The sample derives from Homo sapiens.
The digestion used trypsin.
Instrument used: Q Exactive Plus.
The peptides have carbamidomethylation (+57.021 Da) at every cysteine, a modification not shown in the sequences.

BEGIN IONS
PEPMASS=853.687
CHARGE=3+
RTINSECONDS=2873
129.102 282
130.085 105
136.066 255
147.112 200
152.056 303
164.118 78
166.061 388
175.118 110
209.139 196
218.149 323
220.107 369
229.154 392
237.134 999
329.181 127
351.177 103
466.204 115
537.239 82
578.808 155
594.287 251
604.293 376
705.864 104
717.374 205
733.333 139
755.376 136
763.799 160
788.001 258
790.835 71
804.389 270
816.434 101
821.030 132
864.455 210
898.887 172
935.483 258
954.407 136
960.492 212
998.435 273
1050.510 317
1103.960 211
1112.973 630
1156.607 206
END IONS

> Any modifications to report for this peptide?
Yes; phosphorylation on S7.

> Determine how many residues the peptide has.
Residues: 22.

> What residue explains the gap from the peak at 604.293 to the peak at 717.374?
Here the gap is 113.081, a match for leucine or isoleucine (L/I) with its residue mass of 113.084.

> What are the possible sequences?
VHNDAQS[Phospho]FDYDHDAFLGAEEAK - 0.99

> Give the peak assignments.
y1 147.112, y2 218.149, y6 604.293, y7 717.374, y9 935.483, y10 1050.510, y11^2 594.287, y13^2 733.333, b2 237.134, b3 351.177, b4 466.204, b5 537.239, y1-18 129.102, y1-17 130.085, y3-18 329.181, y16-98^2 898.887, y18-98^2 998.435, y20-98^2 1112.973, b13-98^2 763.799, a2 209.139, p-98^3 821.030